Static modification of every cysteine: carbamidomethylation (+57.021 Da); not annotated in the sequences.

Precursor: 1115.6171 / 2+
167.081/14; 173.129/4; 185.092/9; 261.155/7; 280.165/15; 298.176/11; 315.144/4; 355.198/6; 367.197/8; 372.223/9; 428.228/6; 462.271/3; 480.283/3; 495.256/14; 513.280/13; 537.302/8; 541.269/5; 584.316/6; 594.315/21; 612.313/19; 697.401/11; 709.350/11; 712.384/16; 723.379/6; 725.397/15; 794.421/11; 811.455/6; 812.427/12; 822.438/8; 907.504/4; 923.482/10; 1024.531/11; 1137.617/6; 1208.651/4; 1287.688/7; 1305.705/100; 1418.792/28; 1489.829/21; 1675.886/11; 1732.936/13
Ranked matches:
1) SLPSLGWALPALTTLDVSFNK	highly likely
Theoretical neutral mass: 2229.2045 Da | Precursor error: +6.8 ppm | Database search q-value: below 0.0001 | Organism: Mus musculus | Stretches of unproven order: S1-P3, S4-L5, D16-V17, S18-F19, N20-K21
Annotation:
* 1305.705 = y12
* 1418.792 = y13
* 1489.829 = y14
* 612.313 = int. PSLGWA
* 280.165 = b3-H2O
* 495.256 = y4
* 167.081 = int. PS-H2O
* 1732.936 = y16
* 812.427 = b8
* 1675.886 = y15
* 794.421 = b8-H2O
* 1024.531 = y9
* 709.350 = y6
* 298.176 = b3
* 923.482 = y8
* 185.092 = int. PS
* 367.197 = b4-H2O
* 537.302 = b6-H2O
* 822.438 = y7
* 1287.688 = y12-H2O
* 261.155 = y2
* 723.379 = b7-H2O
* 428.228 = int. LGWA
* 1137.617 = y10
* 355.198 = int. PSLG
* 173.129 = a2
* 1208.651 = y11
* 907.504 = b9-H2O
* 315.144 = int. GWA
* 480.283 = b5-H2O

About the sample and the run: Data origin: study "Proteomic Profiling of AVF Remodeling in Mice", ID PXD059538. The sample was obtained from Mus musculus. Sample conditions: material: inferior vena cava tissue; time: postoperative day 7. Protein cleavage by trypsin. The data come from Q Exactive HF.